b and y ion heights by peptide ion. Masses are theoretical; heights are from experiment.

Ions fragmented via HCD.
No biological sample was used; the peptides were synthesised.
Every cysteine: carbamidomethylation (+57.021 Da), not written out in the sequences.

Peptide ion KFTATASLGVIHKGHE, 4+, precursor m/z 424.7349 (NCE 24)
	148.060/8 [y1]
	275.155/1 [b5^2]
	276.171/3 [b2]
	304.151/3 [y5^2]
	330.522/7 [y9^3]
	342.141/1 [y3]
	354.190/2 [b7^2]
	359.533/12 [y10^3]
	360.693/8 [y6^2]
	377.218/6 [b3]
	383.212/4 [y11^3]
	416.895/2 [y12^3]
	438.738/100 [y8^2]
	439.243/38 [b9^2]
	448.255/19 [b4]
	470.236/4 [y4]
	495.280/42 [y9^2]
	523.279/2 [y15^3]
	538.796/76 [y10^2]
	549.303/16 [b5]
	574.315/33 [y11^2]
	607.295/8 [y5]
	620.340/15 [b6]
	624.838/3 [y12^2]
	707.372/10 [b7]
	720.379/5 [y6]
	876.469/3 [y8]
	877.478/2 [b9]

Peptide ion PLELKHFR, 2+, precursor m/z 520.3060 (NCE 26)
	211.144/50 [b2]
	340.187/50 [b3]
	415.238/25 [y6^2]
	459.246/75 [y3]
	471.780/50 [y7^2]
	587.341/50 [y4]
	700.425/50 [y5]
	829.468/100 [y6]

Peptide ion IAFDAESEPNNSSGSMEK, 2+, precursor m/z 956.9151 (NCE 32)
	147.113/3 [y1]
	185.128/19 [b2]
	276.155/4 [y2]
	332.197/2 [b3]
	407.196/3 [y3]
	447.224/7 [b4]
	494.228/4 [y4]
	518.261/3 [b5]
	525.730/3 [y10^2]
	551.249/11 [y5]
	638.281/14 [y6]
	647.304/2 [b6]
	698.288/1 [y13^2]
	725.313/11 [y7]
	734.336/1 [b7]
	839.356/9 [y8]
	953.399/5 [y9]
	1050.452/100 [y10]
	1179.495/10 [y11]
	1266.527/27 [y12]
	1395.569/13 [y13]
	1466.606/8 [y14]
	1581.633/7 [y15]
	1728.702/3 [y16]

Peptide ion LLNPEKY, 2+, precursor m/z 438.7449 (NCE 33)
	182.081/24 [y1]
	227.175/54 [b2]
	268.639/7 [y4^2]
	310.176/90 [y2]
	341.218/7 [b3]
	382.203/6 [y6^2]
	439.219/17 [y3]
	536.271/100 [y4]
	650.314/56 [y5]
	763.398/18 [y6]

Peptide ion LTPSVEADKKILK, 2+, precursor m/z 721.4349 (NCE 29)
	147.113/4 [y1]
	215.139/5 [b2]
	260.197/3 [y2]
	373.281/1 [y3]
	522.327/2 [y9^2]
	565.843/3 [y10^2]
	614.369/100 [y11^2]
	629.471/3 [y5]
	664.893/8 [y12^2]
	815.535/2 [y7]
	944.578/6 [y8]
	1043.646/2 [y9]
	1130.678/2 [y10]
	1227.731/9 [y11]

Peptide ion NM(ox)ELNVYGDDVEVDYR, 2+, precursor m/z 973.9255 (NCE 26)
	175.119/4 [y1]
	262.086/29 [b2]
	338.182/30 [y2]
	391.128/38 [b3]
	453.209/18 [y3]
	504.212/26 [b4]
	552.278/11 [y4]
	618.255/18 [b5]
	681.320/13 [y5]
	717.324/44 [b6]
	780.389/9 [y6]
	880.387/12 [b7]
	895.416/10 [y7]
	916.904/1 [y15^2]
	937.408/1 [b8]
	1010.443/9 [y8]
	1067.464/68 [y9]
	1230.527/100 [y10]
	1266.531/2 [b11]
	1329.596/21 [y11]
	1395.573/2 [b12]
	1443.639/31 [y12]
	1494.642/1 [b13]
	1556.723/8 [y13]
	1685.765/4 [y14]

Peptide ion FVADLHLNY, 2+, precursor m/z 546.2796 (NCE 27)
	182.081/6 [y1]
	247.144/40 [b2]
	296.124/2 [y2]
	318.181/3 [b3]
	433.208/2 [b4]
	455.743/1 [b8^2]
	472.745/2 [y8^2]
	546.267/13 [y4]
	659.351/15 [y5]
	683.351/2 [b6]
	774.378/9 [y6]
	796.435/2 [b7]
	845.415/100 [y7]
	910.478/3 [b8]
	944.484/11 [y8]

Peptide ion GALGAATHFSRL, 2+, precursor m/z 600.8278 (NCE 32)
	129.066/10 [b2]
	242.150/25 [b3]
	288.203/5 [y2]
	299.171/21 [b4]
	370.208/16 [b5]
	375.235/19 [y3]
	380.709/13 [y6^2]
	416.227/17 [y7^2]
	441.246/5 [b6]
	451.746/23 [y8^2]
	480.257/84 [y9^2]
	522.303/44 [y4]
	535.281/10 [b11^2]
	536.799/72 [y10^2]
	542.293/3 [b7]
	572.317/9 [y11^2]
	659.362/50 [y5]
	679.352/6 [b8]
	760.410/62 [y6]
	826.421/3 [b9]
	831.447/72 [y7]
	902.484/29 [y8]
	959.506/100 [y9]
	1072.590/10 [y10]

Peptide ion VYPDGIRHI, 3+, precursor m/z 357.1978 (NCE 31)
	132.102/8 [y1]
	263.139/3 [b2]
	269.161/16 [y2]
	298.187/7 [y5^2]
	355.701/5 [y6^2]
	404.227/26 [y7^2]
	425.262/12 [y3]
	538.346/4 [y4]
	595.367/82 [y5]
	710.394/100 [y6]
	807.447/12 [y7]

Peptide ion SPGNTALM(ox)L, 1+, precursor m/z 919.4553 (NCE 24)
	279.137/11 [y2]
	356.156/7 [b4]
	392.221/16 [y3]
	457.204/23 [b5]
	463.258/6 [y4]
	528.241/57 [b6]
	564.306/18 [y5]
	641.325/100 [b7]
	678.349/7 [y6]
	735.371/29 [y7]
	788.361/75 [b8]
	832.423/15 [y8]

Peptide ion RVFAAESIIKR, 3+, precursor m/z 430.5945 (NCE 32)
	175.119/35 [y1]
	208.653/6 [y3^2]
	237.645/1 [b4^2]
	256.177/6 [b2]
	265.195/8 [y4^2]
	273.163/2 [b5^2]
	303.214/31 [y2]
	308.711/20 [y5^2]
	337.685/1 [b6^2]
	373.232/3 [y6^2]
	381.201/2 [b7^2]
	403.245/27 [b3]
	408.751/2 [y7^2]
	416.298/100 [y3]
	474.282/70 [b4]
	529.382/30 [y4]
	545.319/73 [b5]
	616.414/59 [y5]
	674.362/33 [b6]
	745.457/16 [y6]
	761.394/21 [b7]
	816.494/4 [y7]
	874.478/4 [b8]

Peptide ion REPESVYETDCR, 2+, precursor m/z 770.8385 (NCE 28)
	175.119/3 [y1]
	286.151/8 [b2]
	335.150/100 [y2]
	512.246/6 [b4]
	551.224/6 [y4]
	628.267/1 [y10^2]
	698.347/3 [b6]
	843.330/1 [y6]
	861.410/2 [b7]
	990.453/8 [b8]
	1029.431/4 [y8]
	1091.500/2 [b9]
	1206.527/82 [b10]
	1255.526/10 [y10]
	1366.558/2 [b11]
	1384.568/7 [y11]